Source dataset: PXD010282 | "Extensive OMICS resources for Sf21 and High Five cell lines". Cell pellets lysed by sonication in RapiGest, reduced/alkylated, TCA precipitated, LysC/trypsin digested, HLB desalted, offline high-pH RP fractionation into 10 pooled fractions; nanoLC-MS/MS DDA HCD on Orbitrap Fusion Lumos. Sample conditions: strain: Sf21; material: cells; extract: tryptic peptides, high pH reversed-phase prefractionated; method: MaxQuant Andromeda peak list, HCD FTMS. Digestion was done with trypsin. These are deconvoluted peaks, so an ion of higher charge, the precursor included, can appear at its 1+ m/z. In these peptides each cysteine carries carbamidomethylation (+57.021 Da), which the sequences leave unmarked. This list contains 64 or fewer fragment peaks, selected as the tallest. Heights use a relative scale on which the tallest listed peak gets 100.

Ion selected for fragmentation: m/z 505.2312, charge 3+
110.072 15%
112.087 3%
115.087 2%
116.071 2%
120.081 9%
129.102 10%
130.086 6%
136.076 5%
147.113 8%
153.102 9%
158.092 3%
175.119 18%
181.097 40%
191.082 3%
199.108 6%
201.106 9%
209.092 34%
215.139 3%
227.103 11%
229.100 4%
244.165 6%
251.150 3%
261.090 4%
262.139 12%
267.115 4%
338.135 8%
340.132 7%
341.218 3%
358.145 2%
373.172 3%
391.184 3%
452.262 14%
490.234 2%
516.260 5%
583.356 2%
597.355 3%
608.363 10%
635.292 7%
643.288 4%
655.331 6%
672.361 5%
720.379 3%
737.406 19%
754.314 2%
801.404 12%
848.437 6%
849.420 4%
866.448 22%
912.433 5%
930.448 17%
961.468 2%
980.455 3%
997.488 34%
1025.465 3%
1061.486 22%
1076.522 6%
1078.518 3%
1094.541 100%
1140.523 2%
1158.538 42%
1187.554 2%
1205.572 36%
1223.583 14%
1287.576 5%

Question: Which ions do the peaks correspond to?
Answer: 112.09 is immonium R-NH3, 158.09 is y1-NH3, 175.12 is y1, 199.11 is a2, 209.09 is b2-H2O, 227.10 is b2, 338.14 is b3-H2O, 340.13 is int(EPM-H2O), 358.15 is int(EPM), 452.26 is y4-CH4SO, 516.26 is y4, 608.36 is y5-CH4SO, 635.29 is y10-H2O(2+), 643.29 is int(PMEER), 655.33 is y5-NH3, 672.36 is y5, 737.41 is y6-CH4SO, 801.40 is y6, 866.45 is y7-CH4SO, 912.43 is y7-H2O, 930.45 is y7, 997.49 is y8-CH4SO, 1061.49 is y8, 1094.54 is y9-CH4SO, 1140.52 is y9-H2O, 1158.54 is y9, 1223.58 is y10-CH4SO, 1287.58 is y10

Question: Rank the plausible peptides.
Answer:
1. EPEPMEERPPM[Oxidation]R | 0.99

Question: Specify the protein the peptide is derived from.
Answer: Plasminogen activator inhibitor 1 RNA-binding protein (LOC118266810, A0A2H1WD76, Spodoptera frugiperda), residues 360 to 371.